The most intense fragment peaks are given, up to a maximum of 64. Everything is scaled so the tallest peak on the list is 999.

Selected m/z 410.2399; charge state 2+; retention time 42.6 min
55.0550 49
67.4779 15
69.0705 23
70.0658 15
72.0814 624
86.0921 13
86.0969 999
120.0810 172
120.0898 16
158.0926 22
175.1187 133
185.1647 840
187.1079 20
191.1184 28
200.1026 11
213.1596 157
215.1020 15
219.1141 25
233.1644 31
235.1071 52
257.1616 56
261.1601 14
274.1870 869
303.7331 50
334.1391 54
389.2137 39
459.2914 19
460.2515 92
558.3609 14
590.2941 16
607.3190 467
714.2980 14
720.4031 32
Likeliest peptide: VIFADVR
Certainty: 99%
Not ruled out: nothing close
PTMs: none | Chemical formula: C38H62N10O10 | Error: +0.3 ppm | Cleavages seen: 6 of 6 | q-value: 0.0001 | From protein: Lysine--tRNA ligase (lysS, A0ABN9YSJ0) | Observed mass: 818.465 Da
Explained peaks:
| m/z | ion |
|---|---|
| 72.0814 | Imm-V |
| 86.0969 | Imm-L/I |
| 120.0810 | Imm-F |
| 158.0926 | y1-NH3 |
| 175.1187 | y1 |
| 185.1647 | a2 |
| 187.1079 | internal-DV-CO |
| 191.1184 | internal-FA-CO |
| 213.1596 | b2 |
| 215.1020 | internal-DV |
| 219.1141 | internal-FA |
| 233.1644 | internal-IF-CO |
| 257.1616 | y2-NH3 |
| 261.1601 | internal-IF |
| 274.1870 | y2 |
| 334.1391 | internal-FAD |
| 389.2137 | y3 |
| 460.2515 | y4 |
| 590.2941 | y5-NH3 |
| 607.3190 | y5 |
| 720.4031 | y6 |

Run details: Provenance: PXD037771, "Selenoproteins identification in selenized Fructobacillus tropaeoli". The sample comes from Fructobacillus tropaeoli. The proteins were cleaved with trypsin. Tandem mass spectra were obtained on Q Exactive HF by means of HCD fragmentation.